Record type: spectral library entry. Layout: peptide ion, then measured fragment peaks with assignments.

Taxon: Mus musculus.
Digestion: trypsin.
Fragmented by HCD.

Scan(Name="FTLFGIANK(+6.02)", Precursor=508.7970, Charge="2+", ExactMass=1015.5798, msms=[(101.071,8),(103.022,7),(118.999,25),(120.081,100,"imm(F)"),(129.103,4),(134.993,4),(135.122,20,"y1-H2O"),(144.048,7),(153.133,8,"y1"),(159.092,11),(161.009,9),(169.134,5),(171.113,4,"int(GI)"),(176.020,4),(176.107,52),(178.036,4),(178.053,14),(186.091,4),(187.144,11,"int(TL-CO)"),(192.981,8),(196.144,20),(197.128,7,"int(TL-H2O)"),(210.008,8),(210.025,4),(215.138,4,"int(TL)"),(217.082,4),(221.128,42,"a2"),(224.139,6),(226.118,25),(231.113,35,"b2-H2O"),(232.138,8),(233.165,8,"int(LF-CO)"),(242.150,5,"int(GIA)"),(249.123,21,"b2"),(250.149,6,"y2-NH3"),(261.158,6,"int(LF)"),(267.175,20,"y2"),(280.049,4),(295.177,4),(303.176,6),(305.556,6),(305.579,8),(318.180,14,"int(LFG)"),(321.186,4,"y3-NH3"),(325.187,9),(330.031,4),(338.212,29,"y3"),(339.202,18),(344.197,13,"b3-H2O"),(362.203,9,"b3"),(382.245,4),(389.219,7,"int(FGIA)"),(410.240,19),(410.276,6),(438.272,6),(442.244,4),(451.297,6,"y4"),(475.288,4),(481.314,5),(541.313,5),(655.386,38,"y6"),(768.470,26,"y7"),(772.378,4),(869.515,11,"y8")])
Confidence: near certain, 99%

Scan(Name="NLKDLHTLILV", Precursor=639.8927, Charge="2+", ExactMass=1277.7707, msms=[(101.071,5),(110.072,8,"imm(H)"),(118.087,6,"y1"),(120.081,21),(129.102,23),(135.122,10),(136.076,19),(147.113,8),(155.118,6),(157.133,9),(166.086,9),(173.128,6),(183.113,9),(185.128,9),(185.165,10),(187.144,12,"int(TL-CO)"),(197.128,6,"int(TL-H2O)"),(199.180,21,"int(LI-CO)"),(200.139,66,"a2"),(201.123,7),(202.082,8),(211.144,6),(215.139,18,"int(TL)"),(227.175,22,"int(LI)"),(228.134,26,"b2"),(231.170,31,"y2"),(347.206,6),(361.203,23,"b6++"),(363.187,7),(388.722,7),(389.713,19),(394.208,6),(397.729,7),(402.721,64,"b7-H2O++"),(411.726,100,"b7++"),(432.258,9),(445.265,14),(446.255,18),(450.751,5),(454.271,27),(459.263,46,"b8-H2O++"),(468.268,54,"b8++"),(471.256,10,"b4"),(501.808,7),(502.304,8),(510.813,19),(519.198,6),(524.810,21,"b9++"),(573.323,27),(647.256,13),(686.409,9),(690.395,8),(693.398,7),(708.404,11),(721.398,9,"b6"),(760.338,6),(821.489,16),(886.525,8),(917.519,7,"b8-H2O"),(918.407,10),(918.510,6,"b8-NH3"),(934.572,8),(935.524,11,"b8"),(1048.614,10,"b9")])
Confidence: near certain, 99%

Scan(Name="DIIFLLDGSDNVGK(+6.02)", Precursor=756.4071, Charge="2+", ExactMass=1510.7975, msms=[(103.022,4),(110.072,4),(118.999,6),(120.081,35,"imm(F)"),(129.103,38),(130.087,8),(135.123,12,"y1-H2O"),(136.076,15),(143.118,6),(147.113,13),(159.092,7),(173.129,8),(183.113,4),(187.144,6),(197.092,4),(199.181,8,"int(II-CO)"),(200.140,7),(201.123,80,"a2"),(210.155,32,"y2"),(214.119,13,"int(NV)"),(215.103,24),(227.176,8,"int(II)"),(228.134,12),(229.118,100,"b2"),(233.165,30,"int(IF-CO)"),(242.187,4),(249.160,6),(260.113,15),(260.197,13),(261.160,33,"int(IF)"),(282.181,4),(297.181,10),(298.166,16),(305.569,23),(309.224,9,"y3"),(310.177,10),(327.203,9),(342.203,82,"b3"),(374.245,9,"int(IIF)"),(376.188,14),(423.266,18,"y4"),(461.277,8,"a4"),(463.763,3),(487.324,12),(489.271,42,"b4"),(538.294,7,"y5"),(571.201,7),(586.393,6),(588.226,6),(592.869,4),(599.340,4),(602.355,9,"b5"),(682.347,41,"y7"),(701.311,4),(718.389,3),(797.372,43,"y8"),(813.435,6),(910.457,45,"y9"),(926.524,8),(1023.540,26,"y10"),(1025.566,3),(1056.627,15),(1170.610,17,"y11"),(1184.721,7)])
Confidence: near certain, 99%